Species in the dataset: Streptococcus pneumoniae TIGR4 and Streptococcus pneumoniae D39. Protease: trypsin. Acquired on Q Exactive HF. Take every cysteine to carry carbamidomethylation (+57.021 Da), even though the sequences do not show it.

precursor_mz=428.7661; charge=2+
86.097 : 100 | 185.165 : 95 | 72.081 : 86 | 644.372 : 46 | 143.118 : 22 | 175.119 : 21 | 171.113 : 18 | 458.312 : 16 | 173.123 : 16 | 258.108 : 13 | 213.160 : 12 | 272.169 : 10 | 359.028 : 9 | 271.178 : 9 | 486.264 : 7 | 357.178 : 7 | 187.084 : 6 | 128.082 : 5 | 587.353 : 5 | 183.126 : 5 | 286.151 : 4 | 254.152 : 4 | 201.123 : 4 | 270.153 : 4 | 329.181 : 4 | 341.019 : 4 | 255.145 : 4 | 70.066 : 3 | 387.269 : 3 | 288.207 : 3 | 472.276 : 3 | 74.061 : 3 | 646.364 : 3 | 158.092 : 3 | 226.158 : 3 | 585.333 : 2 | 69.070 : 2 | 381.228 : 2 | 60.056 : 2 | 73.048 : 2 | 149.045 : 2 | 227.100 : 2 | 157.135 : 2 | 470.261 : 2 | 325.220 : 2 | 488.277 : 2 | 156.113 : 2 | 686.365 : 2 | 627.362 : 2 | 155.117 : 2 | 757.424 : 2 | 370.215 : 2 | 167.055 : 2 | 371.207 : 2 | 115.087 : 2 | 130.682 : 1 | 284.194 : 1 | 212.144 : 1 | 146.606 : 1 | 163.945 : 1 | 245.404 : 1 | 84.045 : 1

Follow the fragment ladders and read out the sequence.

Given a precursor m/z of 428.7661 and a charge of 2+, the neutral mass equals 855.518 Da.

y ions in order from the C-terminus, measured from water plus a proton (19.018):
y1 175.119: +156.101 = R
y2 288.207: +113.088 = L/I
y3 387.269: +99.062 = V
y4 458.312: +71.043 = A
y5 587.353: +129.041 = E
y6 644.372: +57.019 = G
Final y -> MH+: 212.15 = maybe L/I + V; order not shown

Take a proton (1.007) as the start and read the b series from the N-terminus:
b2 213.160: +212.153 = maybe L/I + V; order not shown
b ion 470.261: +257.101 = maybe A + W, or C(+57.02) + P, or E + Q; order not shown
Whole peptide (MH+, less water) minus the last b ion: 368.25 = a gap (residues unknown)

Combined: <gap 212.153>GEAVLR. These steps give only the mass of each gap. Mass does not tell L from I, so L stands for either.

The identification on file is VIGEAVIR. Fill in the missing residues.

VI weighs 212.152, for the gap of 212.153.
Total: 855.518 Da calculated, 855.518 Da from the precursor.

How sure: very high, 99%
Fragment assignments:
- 86.10: imm. L/I
- 185.17: a2
- 72.08: imm. V
- 644.37: y6
- 143.12: int IG-28
- 175.12: y1
- 171.11: int IG
- 458.31: y4
- 258.11: int GEA
- 213.16: b2
- 271.18: y2-17
- 357.18: int GEAV
- 587.35: y5
- 387.27: y3
- 288.21: y2
- 158.09: y1-17
- 470.26: b5
- 84.05: imm. E-18